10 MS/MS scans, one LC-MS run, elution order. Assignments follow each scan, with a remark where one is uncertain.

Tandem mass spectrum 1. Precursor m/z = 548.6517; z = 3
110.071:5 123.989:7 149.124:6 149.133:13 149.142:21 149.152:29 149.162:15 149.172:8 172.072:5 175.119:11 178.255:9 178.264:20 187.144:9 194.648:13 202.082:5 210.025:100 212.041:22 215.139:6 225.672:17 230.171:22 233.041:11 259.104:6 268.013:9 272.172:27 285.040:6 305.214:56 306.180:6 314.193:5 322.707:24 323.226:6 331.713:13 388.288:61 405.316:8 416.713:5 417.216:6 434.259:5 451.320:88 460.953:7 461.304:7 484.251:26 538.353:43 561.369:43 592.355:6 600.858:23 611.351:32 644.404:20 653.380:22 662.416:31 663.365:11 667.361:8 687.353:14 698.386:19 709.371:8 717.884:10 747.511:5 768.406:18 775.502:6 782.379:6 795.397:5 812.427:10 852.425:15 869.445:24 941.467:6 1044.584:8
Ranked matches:
1) K[TMTpro]QTIGNSC[Carbamidomethyl]K[TMTpro], probability 0.95
Mods: a TMTpro tag on K1, carbamidomethylation on C8 and a TMTpro tag on K9 | Measured neutral mass: 1642.933 Da | Order taken from the database: K1-Q2
Annotated peaks:
451.320 y1
305.214 tag ion
561.369 b2
611.351 y2
662.416 b3
322.707 b3-H2O++
869.445 y5
644.404 b3-H2O
698.386 y3
852.425 y5-NH3
331.713 b3++
812.427 y4
405.316 a1
775.502 b4
259.104 internal-GNS
306.180 y2++
795.397 y4-NH3
747.511 a4

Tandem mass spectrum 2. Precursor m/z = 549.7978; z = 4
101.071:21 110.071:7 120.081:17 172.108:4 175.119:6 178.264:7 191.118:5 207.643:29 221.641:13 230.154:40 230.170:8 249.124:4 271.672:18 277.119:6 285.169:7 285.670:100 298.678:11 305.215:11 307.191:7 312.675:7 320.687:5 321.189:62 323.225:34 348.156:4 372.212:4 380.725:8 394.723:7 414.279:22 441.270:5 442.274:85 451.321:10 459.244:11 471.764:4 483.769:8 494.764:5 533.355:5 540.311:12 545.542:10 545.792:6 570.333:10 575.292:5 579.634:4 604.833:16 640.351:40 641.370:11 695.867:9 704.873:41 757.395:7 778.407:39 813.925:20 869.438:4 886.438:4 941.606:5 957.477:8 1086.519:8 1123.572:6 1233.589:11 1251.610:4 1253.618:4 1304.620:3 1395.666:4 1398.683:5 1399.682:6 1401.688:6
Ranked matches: no confident match
Measured neutral mass: 2195.162 Da

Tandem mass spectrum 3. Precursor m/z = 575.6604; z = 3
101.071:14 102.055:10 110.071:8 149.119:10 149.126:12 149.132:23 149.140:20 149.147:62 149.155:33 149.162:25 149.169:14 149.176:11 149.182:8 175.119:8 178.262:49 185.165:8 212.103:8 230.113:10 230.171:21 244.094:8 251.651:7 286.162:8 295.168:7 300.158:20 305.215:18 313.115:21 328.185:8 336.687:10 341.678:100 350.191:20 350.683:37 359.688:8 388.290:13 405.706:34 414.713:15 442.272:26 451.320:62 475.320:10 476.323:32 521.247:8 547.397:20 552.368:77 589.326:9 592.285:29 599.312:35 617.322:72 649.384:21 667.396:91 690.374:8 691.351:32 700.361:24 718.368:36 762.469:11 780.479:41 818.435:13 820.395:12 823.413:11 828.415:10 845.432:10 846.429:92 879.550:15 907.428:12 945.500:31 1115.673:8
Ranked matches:
1) [TMTpro]-AD[Dehydrated]GSTQVIDTK[TMTpro], probability 0.60
2) [TMTpro]-ADGS[Dehydrated]TQVIDTK[TMTpro], probability 0.30
The fragments leave the site open.
Measured neutral mass: 1723.959 Da
Annotated peaks under the best match:
846.429 b6
667.396 y3
552.368 y2
617.322 b4
451.320 y1
780.479 y4
718.368 b5
599.312 b4-H2O
945.500 b7
700.361 b5-H2O
649.384 y3-H2O
305.215 tag ion
879.550 y5
101.071 imm(Q)
818.435 a6
762.469 y4-H2O
828.415 b6-H2O
589.326 a4
690.374 a5
328.185 internal-VID

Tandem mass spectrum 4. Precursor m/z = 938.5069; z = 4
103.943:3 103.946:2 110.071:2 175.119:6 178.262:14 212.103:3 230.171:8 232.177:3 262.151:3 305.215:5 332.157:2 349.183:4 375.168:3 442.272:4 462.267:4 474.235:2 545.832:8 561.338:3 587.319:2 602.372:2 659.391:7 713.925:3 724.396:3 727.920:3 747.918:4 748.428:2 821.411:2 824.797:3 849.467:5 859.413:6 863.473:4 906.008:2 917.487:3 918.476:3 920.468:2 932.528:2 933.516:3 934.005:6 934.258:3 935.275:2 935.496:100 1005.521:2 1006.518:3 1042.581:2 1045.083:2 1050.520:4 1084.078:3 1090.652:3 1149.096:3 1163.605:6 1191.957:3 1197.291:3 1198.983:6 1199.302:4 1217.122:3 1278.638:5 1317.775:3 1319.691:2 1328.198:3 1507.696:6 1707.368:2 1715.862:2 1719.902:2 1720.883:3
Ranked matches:
1) [TMTpro]-HK[TMTpro]TDLNHENLK[TMTpro]GGDDLDPNYVLSSR via the M+1 peak, probability 0.99
Mods: a TMTpro tag on the N-terminus, a TMTpro tag on K2 and a TMTpro tag on K11 | Measured neutral mass: 3749.998 Da (M+1 peak) | Order taken from the database: K2-D4, G12-D14, P18-N19
Annotated peaks:
935.496 y8
545.832 b4++
659.391 b6++
1507.696 y14
175.119 y1
934.005 precursor-NH3++++
1163.605 y10
1278.638 y11
305.215 tag ion
849.467 b9++
462.267 y4
442.272 b1
1050.520 y9
349.183 y3
918.476 y8-NH3
1217.122 y19++
917.487 y8-H2O
934.258 precursor-NH3++++ isotope
727.920 b7++
1090.652 b4
824.797 b14+++
1317.775 b6
724.396 y6
561.338 y5
212.103 internal-PN
262.151 y2
1084.078 y17++
375.168 internal-PNY
587.319 internal-PNYVL
821.411 y7-NH3
602.372 b5++
474.235 internal-PNYV
906.008 b10++
110.071 imm(H)
332.157 y3-NH3

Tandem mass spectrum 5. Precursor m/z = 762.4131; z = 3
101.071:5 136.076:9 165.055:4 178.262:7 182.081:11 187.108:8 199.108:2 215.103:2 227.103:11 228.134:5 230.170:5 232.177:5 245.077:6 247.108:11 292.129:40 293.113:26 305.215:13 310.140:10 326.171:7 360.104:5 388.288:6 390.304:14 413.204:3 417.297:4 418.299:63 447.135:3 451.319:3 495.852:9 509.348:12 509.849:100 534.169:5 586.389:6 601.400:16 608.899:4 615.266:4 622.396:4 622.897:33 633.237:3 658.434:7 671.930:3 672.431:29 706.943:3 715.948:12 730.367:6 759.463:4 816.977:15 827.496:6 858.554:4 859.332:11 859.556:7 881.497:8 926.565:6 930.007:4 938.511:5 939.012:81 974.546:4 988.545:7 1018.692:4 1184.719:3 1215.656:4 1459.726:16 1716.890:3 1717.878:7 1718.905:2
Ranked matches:
1) [TMTpro]-LPAK[TMTpro]PEVSSDEDVQY, probability 0.99
Mods: a TMTpro tag on the N-terminus and a TMTpro tag on K4 | Measured neutral mass: 2284.217 Da | Order taken from the database: P2-A3, P5-E6
Annotated peaks:
509.849 b4++
939.012 b12++
418.299 b1
292.129 y2-H2O
622.897 b6++
672.431 b7++
293.113 y2-NH3
601.400 internal-PAK[TMTpro]
816.977 b10++
390.304 a1
305.215 tag ion
715.948 b8++
182.081 y1
227.103 internal-PE
310.140 y2
136.076 imm(Y)
187.108 internal-VS
881.497 b11++
988.545 b13++
326.171 internal-PEV
245.077 internal-DE
926.565 internal-PAK[TMTpro]PEV
586.389 b3
827.496 internal-PAK[TMTpro]PE
360.104 internal-DED
101.071 imm(Q)
228.134 internal-VQ
615.266 internal-PEVSSD
930.007 b12-H2O++
1018.692 b4
759.463 b9++
447.135 internal-SDED
706.943 b8-H2O++
413.204 internal-PEVS
215.103 internal-DV
199.108 internal-PE-CO

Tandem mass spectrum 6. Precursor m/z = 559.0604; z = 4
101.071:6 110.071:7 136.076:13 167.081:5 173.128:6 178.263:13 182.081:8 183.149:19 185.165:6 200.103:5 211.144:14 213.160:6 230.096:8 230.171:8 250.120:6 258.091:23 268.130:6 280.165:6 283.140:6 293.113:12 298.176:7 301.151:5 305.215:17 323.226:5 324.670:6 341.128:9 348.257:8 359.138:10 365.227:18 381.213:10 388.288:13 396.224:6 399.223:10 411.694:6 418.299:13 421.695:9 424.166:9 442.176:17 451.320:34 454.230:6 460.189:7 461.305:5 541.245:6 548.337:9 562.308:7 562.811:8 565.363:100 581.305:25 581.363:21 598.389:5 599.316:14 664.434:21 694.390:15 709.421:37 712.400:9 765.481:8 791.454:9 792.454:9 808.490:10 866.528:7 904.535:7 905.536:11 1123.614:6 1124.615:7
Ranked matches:
1) QATLGAGLPISTPC[Carbamidomethyl]TTVNK[TMTpro], probability 0.99
Mods: carbamidomethylation on C14 and a TMTpro tag on K19 | Measured neutral mass: 2232.212 Da | Order taken from the database: Q1-A2, L4-G7, P9-T12, P13-C14
Annotated peaks:
565.363 y2
451.320 y1
581.305 b7-H2O
664.434 y3
305.215 tag ion
694.390 b8-H2O
599.316 b7
359.138 internal-TPC[Carbamidomethyl]
399.223 internal-PIST
341.128 internal-TPC[Carbamidomethyl]-H2O
548.337 y2-NH3
712.400 b8
765.481 y4
562.811 y7++ isotope
562.308 y7++
866.528 y5
460.189 internal-TPC[Carbamidomethyl]T
298.176 internal-PIS
1124.615 y7 isotope
280.165 internal-PIS-H2O
1123.614 y7
396.224 b4-H2O
101.071 a1
283.140 b3-H2O
454.230 b5-NH3
301.151 b3
200.103 b2

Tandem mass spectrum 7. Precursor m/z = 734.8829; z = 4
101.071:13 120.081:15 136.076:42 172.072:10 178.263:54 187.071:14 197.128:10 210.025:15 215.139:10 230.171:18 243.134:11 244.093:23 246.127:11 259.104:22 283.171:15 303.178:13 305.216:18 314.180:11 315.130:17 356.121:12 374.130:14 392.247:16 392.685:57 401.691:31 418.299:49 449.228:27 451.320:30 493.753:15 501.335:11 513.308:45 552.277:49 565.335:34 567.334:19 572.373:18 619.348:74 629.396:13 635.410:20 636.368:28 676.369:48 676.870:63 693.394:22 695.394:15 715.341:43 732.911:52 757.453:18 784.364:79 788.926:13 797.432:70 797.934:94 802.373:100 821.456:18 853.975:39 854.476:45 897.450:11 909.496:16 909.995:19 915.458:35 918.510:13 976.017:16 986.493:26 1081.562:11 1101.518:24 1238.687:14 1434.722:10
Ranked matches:
1) [TMTpro]-SC[Carbamidomethyl]YSLADQLELNPDFSRPSK[TMTpro] via the M+1 peak, probability 0.60
2) [TMTpro]-SC[Carbamidomethyl]YSLADQ[Deamidated]LELNPDFSRPSK[TMTpro], probability 0.25
A deamidated peptide is hard to tell from a heavier isotope of the unmodified one.
Measured neutral mass: 2935.502 Da (M+1 peak)
Annotated peaks under the best match:
802.373 b4
797.934 y11++ isotope
784.364 b4-H2O
619.348 y8++
797.432 y11++
676.870 y9++ isotope
732.911 y10++
552.277 b2
676.369 y9++
513.308 y6++
854.476 y12++ isotope
715.341 b3
136.076 imm(Y)
853.975 y12++
915.458 b5
451.320 y1
986.493 b6
1101.518 b7
244.093 internal-DQ
635.410 y3
909.995 y13-NH3++ isotope
305.216 tag ion
315.130 internal-ADQ
909.496 y13-NH3++
392.247 b1
120.081 imm(F)
187.071 internal-AD
101.071 imm(Q)
788.926 y11-NH3++
243.134 internal-LE
897.450 b5-H2O
215.139 internal-LE-CO

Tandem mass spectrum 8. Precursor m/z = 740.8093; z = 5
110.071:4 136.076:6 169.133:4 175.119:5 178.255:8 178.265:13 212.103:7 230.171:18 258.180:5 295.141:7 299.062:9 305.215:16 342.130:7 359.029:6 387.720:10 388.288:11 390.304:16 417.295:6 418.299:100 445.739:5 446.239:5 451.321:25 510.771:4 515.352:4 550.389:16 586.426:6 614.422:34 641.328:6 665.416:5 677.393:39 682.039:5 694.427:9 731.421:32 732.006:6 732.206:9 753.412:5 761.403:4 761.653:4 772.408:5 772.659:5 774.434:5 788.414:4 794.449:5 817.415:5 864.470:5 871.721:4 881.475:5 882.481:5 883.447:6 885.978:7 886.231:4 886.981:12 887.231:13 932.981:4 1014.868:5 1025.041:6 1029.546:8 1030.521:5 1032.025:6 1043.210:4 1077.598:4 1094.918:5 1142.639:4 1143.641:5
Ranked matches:
1) [TMTpro]-IPVPEDK[TMTpro]YTALVDQEEK[TMTpro]EDVK[TMTpro] with a calcium ion in place of two protons (+37.947 Da) (unlocalised), probability 0.90
Measured neutral mass: 3699.010 Da
Annotated peaks:
418.299 b1
614.422 b3
451.321 y1
305.215 tag ion
390.304 a1
550.389 y2
694.427 b7++
1029.546 y18+++
342.130 internal-PED
883.447 y9++
136.076 imm(Y)
586.426 a3
1025.041 y12++
774.434 internal-PEDK[TMTpro]
665.416 y3
1094.918 y20+++
515.352 b2
932.981 y10++

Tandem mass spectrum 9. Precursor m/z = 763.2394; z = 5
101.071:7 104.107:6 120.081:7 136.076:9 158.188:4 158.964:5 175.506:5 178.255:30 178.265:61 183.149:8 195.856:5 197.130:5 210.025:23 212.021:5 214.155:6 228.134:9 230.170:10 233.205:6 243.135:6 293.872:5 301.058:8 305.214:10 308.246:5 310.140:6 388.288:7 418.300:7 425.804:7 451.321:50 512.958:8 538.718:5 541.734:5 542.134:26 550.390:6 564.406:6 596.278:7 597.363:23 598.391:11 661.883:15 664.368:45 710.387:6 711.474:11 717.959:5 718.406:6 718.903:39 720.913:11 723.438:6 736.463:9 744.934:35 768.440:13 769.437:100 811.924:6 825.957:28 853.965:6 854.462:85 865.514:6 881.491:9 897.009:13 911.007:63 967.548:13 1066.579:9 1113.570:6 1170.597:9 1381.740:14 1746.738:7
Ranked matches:
1) [TMTpro]-K[TMTpro]LNNDENVDGLLVQLPLPEHIDERK[TMTpro] via the M+1 peak, probability 0.98
Mods: a TMTpro tag on the N-terminus, a TMTpro tag on K1 and a TMTpro tag on K25 | Measured neutral mass: 3811.161 Da (M+1 peak) | Order taken from the database: K1-L2, N3-D5, V13-L15, P18-D22, E23-R24
Annotated peaks:
769.437 y10++
854.462 b10++
911.007 b11++
451.321 y1
664.368 y8++
718.903 b7++
825.957 b9++
597.363 b5++
661.883 b6++
768.440 b8++
967.548 b12++
720.913 y9++
305.214 tag ion
736.463 y3
228.134 internal-LN
881.491 y12-NH3++
101.071 imm(Q)
425.804 b2++
710.387 b7-NH3++

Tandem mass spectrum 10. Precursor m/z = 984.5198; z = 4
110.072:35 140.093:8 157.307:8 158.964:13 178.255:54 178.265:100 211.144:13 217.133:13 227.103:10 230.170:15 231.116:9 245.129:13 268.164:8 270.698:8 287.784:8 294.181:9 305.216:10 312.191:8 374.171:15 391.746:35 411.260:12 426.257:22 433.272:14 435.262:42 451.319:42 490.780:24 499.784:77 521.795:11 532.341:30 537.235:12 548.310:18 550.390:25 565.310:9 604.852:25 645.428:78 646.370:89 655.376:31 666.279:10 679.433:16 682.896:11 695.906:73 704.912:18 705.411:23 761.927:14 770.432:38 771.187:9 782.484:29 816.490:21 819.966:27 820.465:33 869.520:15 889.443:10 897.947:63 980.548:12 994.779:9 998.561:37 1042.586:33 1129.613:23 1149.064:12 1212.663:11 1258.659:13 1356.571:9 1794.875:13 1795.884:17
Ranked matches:
1) [TMTpro]-GAVLHSEPLTVMVLTATDPFEYESPEHEVK[TMTpro] via the M+1 peak, probability 0.99
Mods: a TMTpro tag on the N-terminus and a TMTpro tag on K30 | Measured neutral mass: 3934.050 Da (M+1 peak) | Order taken from the database: G1-A2, L14-D18, P19-Y22, P25-E26
Annotated peaks:
646.370 b10-H2O++
645.428 b4
499.784 b7++
695.906 b11-H2O++
897.947 y12++
435.262 b6++
451.319 y1
770.432 b12++
998.561 b7
110.072 imm(H)
391.746 b5++
820.465 b13++ isotope
1042.586 y6
655.376 b10++
532.341 b3
782.484 b5
819.966 b13++
604.852 b9++
550.390 y2
490.780 b7-H2O++
705.411 b11++ isotope
1129.613 y7
426.257 b6-H2O++
816.490 y4
704.912 b11++
548.310 b8++
1795.884 y12 isotope
679.433 y3
869.520 b6
374.171 internal-PFE
433.272 b2
245.129 internal-PF
217.133 internal-PF-CO
211.144 internal-PL
1794.875 y12
1258.659 y8
537.235 internal-PFEY
411.260 internal-PLTV
980.548 b7-H2O
521.795 y6++
666.279 internal-PFEYE
227.103 internal-EP
305.216 tag ion
889.443 y12-NH3++
565.310 y7++
294.181 internal-PLT-H2O
231.116 internal-VM
312.191 internal-PLT

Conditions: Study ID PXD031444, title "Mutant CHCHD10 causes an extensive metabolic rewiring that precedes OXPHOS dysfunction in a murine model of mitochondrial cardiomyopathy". Origin (species): Mus musculus. Sample conditions: material: heart. Cleaved with trypsin. The instrument in this experiment was Orbitrap Fusion Lumos; ions were fragmented by HCD.